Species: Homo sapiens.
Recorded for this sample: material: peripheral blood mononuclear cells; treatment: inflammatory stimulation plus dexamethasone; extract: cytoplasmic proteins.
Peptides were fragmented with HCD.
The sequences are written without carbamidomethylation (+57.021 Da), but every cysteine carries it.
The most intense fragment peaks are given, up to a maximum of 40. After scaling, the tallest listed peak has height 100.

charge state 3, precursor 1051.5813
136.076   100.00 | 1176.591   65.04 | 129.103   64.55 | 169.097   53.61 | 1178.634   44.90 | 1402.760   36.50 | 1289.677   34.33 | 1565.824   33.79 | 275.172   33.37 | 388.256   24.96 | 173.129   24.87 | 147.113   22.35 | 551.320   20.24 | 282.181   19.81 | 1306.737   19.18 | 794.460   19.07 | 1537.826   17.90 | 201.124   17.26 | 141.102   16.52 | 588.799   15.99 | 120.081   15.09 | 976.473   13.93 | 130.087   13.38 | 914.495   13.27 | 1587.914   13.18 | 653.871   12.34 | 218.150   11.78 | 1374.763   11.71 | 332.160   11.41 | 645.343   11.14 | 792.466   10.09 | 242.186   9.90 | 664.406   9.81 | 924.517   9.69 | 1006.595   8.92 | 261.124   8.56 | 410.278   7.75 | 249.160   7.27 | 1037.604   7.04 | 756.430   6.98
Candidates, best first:
  SLSIDRLEFDLLYPAIKGDTIQLYLGAK (confident)
Mods: none | Chemical formula: C146H234N34O43 | Monoisotopic mass: 3151.7169 Da | Source protein: BPI fold-containing family B member 1 (BPIFB1, Q8TDL5) | Residues: 224-251 | Taxon: Homo sapiens | Observed mass: 3151.722 Da | Order not shown by the fragments: S1-L2, S3-E8, F9-D10, P14-I16, G18-D19, T20-I21
Fragment ions:
ion	m/z
y1	147.113
y2	218.150
y3	275.172
y4	388.256
y5	551.320
y6	664.406
y7	792.466
y9	1006.595
y11	1178.634
y12	1306.737
y12++	653.871
y15	1587.914
y15++	794.460
b2	201.124
b8	914.495
b10	1176.591
b10++	588.799
b11	1289.677
b11++	645.343
b12	1402.760
b13	1565.824
y1-H2O	129.103
y1-NH3	130.087
a2	173.129
a12	1374.763
a13	1537.826
PA-CO internal	141.102
PA internal	169.097
IK internal	242.186
YP internal	261.124
PAI internal	282.181
YPA internal	332.160
PAIK internal	410.278
immonium F	120.081
immonium Y	136.076